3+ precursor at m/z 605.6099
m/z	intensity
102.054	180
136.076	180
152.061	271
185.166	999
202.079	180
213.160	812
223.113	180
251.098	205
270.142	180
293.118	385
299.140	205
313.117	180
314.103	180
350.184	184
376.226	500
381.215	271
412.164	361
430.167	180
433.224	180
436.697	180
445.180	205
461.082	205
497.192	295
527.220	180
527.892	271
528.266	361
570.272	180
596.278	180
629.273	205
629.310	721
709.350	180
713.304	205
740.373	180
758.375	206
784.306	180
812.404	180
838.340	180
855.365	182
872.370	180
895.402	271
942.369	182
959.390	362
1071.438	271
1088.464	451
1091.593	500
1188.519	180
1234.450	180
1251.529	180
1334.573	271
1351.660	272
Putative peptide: VIYSTYESNETM(+15.99)YAK - good, 90%
Modified residues: oxidation on M12
Molecular formula: C80H119N17O29S
Calculated monoisotopic mass: 1813.8080 Da
Explained intensity: 32%
Protein: Spermidine/putrescine-binding periplasmic protein (potD, P0AFK9)
Position in protein: 54-68
Precursor neutral mass: 1813.808 Da
Residues the ladder does not order: V1-I2, S4-T5, E7-S8, N9-M12, Y13-K15
Identified fragments: y3 = 381.215, y7^2 = 436.697, y9 = 1088.464, y10 = 1251.529, b2 = 213.160, b3 = 376.226, y7-NH3 = 855.365, y9-NH3 = 1071.438, y11-H2O = 1334.573, a2 = 185.166, imm. Y = 136.076

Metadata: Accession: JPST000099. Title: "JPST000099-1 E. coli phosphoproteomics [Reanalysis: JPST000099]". Sample from Escherichia coli. Experimental condition: extract: phosphopeptide enrichment. Digest: trypsin. Analysis was carried out on TripleTOF 5600.